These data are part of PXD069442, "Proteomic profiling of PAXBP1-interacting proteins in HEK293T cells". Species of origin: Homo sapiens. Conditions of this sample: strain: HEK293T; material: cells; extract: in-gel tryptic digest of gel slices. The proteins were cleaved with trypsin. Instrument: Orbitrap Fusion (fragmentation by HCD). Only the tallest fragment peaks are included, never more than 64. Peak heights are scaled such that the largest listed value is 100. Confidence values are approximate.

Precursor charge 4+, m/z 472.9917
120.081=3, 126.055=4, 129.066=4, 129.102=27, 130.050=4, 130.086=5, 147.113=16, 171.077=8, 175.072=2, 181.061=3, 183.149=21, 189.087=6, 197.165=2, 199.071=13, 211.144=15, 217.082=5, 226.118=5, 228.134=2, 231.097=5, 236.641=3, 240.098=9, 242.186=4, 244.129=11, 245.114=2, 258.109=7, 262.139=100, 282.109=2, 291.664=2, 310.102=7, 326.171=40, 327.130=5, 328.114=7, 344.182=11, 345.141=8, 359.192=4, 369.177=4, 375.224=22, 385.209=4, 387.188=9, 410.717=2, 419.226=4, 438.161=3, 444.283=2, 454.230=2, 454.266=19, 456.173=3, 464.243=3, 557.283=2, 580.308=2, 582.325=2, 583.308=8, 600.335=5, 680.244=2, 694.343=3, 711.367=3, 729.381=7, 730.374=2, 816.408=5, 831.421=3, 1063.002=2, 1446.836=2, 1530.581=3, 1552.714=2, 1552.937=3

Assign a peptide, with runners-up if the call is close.
IKTELNSSAESEQPLDK
Reliability: very strong

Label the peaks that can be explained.
262.139 y2, 326.171 internal PLD, 129.102 y1-H2O, 375.224 y3, 183.149 internal PL-CO, 454.266 b4-H2O, 147.113 y1, 211.144 internal PL, 199.071 internal ES-H2O, 344.182 internal TEL, 244.129 y2-H2O, 240.098 internal EQ-H2O, 583.308 y5-NH3, 345.141 internal SEQ, 729.381 y6, 258.109 internal EQ, 189.087 internal ES-CO, 130.086 y1-NH3, 231.097 internal TE, 327.130 internal SEQ-H2O, 816.408 y7, 226.118 internal QP, 600.335 y5, 217.082 internal ES, 242.186 b2, 385.209 b7-NH3^2, 359.192 internal KTE, 464.243 b9-NH3^2, 236.641 b4^2, 711.367 y6-H2O, 228.134 internal LN, 291.664 y5-H2O^2, 582.325 y5-H2O, 245.114 y2-NH3, 454.230 internal QPLD, 175.072 internal SS

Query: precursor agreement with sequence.
With a calculated m/z of 472.9929, the error comes to -2.6 ppm.

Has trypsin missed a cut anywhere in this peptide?
Yes: after K2 (1 in all).

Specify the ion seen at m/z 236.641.
Ion: b4^2. m/z: 236.641. Corresponds to the first 4 residues (IKTE), charge 2+.